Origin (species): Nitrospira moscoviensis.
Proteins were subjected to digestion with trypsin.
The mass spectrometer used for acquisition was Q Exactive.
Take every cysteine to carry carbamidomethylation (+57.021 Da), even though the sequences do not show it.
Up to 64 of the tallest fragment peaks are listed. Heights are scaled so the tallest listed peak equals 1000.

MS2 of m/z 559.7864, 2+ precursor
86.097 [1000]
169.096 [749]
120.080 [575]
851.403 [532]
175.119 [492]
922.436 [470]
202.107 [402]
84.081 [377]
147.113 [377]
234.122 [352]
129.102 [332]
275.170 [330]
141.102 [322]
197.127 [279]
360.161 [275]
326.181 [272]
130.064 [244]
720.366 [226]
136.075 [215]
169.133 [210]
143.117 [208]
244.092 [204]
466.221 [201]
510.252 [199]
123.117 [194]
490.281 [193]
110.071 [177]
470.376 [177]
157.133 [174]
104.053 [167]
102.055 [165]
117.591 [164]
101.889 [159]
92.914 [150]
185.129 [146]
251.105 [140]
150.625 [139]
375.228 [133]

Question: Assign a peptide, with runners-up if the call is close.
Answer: VPAMTEMLAR
Confidence in the match: very strong, 99%
Lower-ranked matches: none close

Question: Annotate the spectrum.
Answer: 86.097 immonium L/I | 102.055 immonium E | 104.053 immonium M | 169.133 a2 | 175.119 y1 | 197.127 b2 | 490.281 y4 | 510.252 y9^2+ | 720.366 y6 | 851.403 y7 | 922.436 y8

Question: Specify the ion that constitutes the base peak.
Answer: The peak at m/z 86.097 is assigned to immonium L/I, which represents the immonium ion of leucine or isoleucine.

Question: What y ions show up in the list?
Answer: y1, y4, y6, y7, y8 and y9.

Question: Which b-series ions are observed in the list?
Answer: b2.

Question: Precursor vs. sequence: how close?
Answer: Referenced to the computed m/z of 559.7885, the error is -3.7 ppm.